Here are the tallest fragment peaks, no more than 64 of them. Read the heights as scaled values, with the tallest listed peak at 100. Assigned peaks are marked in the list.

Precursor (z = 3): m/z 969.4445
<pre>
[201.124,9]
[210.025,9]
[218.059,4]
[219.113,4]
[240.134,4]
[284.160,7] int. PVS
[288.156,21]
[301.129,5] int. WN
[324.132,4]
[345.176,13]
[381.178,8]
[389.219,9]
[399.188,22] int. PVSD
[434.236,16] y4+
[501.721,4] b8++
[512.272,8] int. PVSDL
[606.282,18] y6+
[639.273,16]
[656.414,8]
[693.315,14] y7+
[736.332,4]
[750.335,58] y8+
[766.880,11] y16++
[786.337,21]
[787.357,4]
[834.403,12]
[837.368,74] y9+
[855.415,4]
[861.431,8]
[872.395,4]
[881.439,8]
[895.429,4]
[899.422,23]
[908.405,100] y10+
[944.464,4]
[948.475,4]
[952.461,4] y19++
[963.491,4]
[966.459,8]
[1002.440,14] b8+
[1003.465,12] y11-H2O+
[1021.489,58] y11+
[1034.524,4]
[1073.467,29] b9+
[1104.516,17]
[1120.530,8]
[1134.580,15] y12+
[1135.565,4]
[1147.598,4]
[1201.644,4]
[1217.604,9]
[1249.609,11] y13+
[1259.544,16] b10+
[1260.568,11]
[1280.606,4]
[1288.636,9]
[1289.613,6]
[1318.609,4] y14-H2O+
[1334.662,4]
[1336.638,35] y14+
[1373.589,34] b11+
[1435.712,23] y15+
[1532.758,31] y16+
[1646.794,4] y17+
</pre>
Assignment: HESEVFIC(cam)AWNPVSDLLASGSGDSTAR with an M+1 precursor, probability 0.85; else HESEVFIC(cam)AWN(deam)PVSDLLASGSGDSTAR, probability 0.05
A deamidated peptide is hard to tell from a heavier isotope of the unmodified one.
Calculated mass: 2904.3348 Da
Share of listed intensity explained: 67%
Precursor neutral mass: 2905.312 Da (M+1 peak)
Order not shown by the fragments: H1-C8, G22-D23, S24-R27

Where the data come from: The biological source of the sample is Homo sapiens. The technique used to fragment the peptides was HCD.